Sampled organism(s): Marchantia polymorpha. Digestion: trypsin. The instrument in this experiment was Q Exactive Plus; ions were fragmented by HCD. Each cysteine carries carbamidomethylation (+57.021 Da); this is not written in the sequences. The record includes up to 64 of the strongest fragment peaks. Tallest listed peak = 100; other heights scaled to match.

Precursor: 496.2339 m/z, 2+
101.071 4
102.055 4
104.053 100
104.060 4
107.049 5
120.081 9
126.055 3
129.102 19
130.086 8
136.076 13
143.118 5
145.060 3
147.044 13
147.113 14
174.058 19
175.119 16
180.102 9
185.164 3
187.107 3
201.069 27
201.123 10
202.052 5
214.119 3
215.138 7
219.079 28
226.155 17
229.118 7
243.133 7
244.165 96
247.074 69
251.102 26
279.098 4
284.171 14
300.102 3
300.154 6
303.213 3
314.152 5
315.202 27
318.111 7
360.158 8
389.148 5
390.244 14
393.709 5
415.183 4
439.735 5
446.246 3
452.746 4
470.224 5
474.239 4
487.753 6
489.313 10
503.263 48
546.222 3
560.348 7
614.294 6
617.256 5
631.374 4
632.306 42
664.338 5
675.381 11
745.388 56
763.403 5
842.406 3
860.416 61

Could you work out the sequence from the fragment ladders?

For precursor m/z 496.2339 and charge 2+: neutral mass 990.453 Da.

Starting from water plus a proton (19.018), the y series reads from the C-terminus:
y1 147.113: +128.095 = K
y2 244.165: +97.052 = P
y3 315.202: +71.037 = A
y4 446.246: +131.044 = M
y5 503.263: +57.017 = G
y6 632.306: +129.043 = E
y7 745.388: +113.082 = L/I
y8 860.416: +115.028 = D
Last y ion to MH+: 131.04 = M

From a start of one proton (1.007), the b ions read from the N-terminal end:
b2 247.074: +246.067 = perhaps D + M (order unknown)
b3 360.158: +113.084 = L/I
b? 546.222: +186.064 = perhaps W, or A + D, or E + G (order unknown)

The peptide assignment is MDLEGMAPK, for which the calculated mass is 990.451 Da. Note that the steps do not separate L from I.

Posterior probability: 0.99
What each peak is: 102.055: imm(E), 104.053: imm(M), 129.102: y1-H2O, 130.086: y1-NH3, 147.113: y1, 201.123: int DL-CO, 215.138: int LE-CO, 219.079: a2, 226.155: y2-H2O, 229.118: int DL, 243.133: int LE, 244.165: y2, 247.074: b2, 300.102: int EGM-H2O, 300.154: int LEG, 315.202: y3, 318.111: int EGM, 360.158: b3, 389.148: int EGMA, 415.183: int DLEG, 446.246: y4, 503.263: y5, 546.222: b5, 614.294: y6-H2O, 632.306: y6, 745.388: y7, 842.406: y8-H2O, 860.416: y8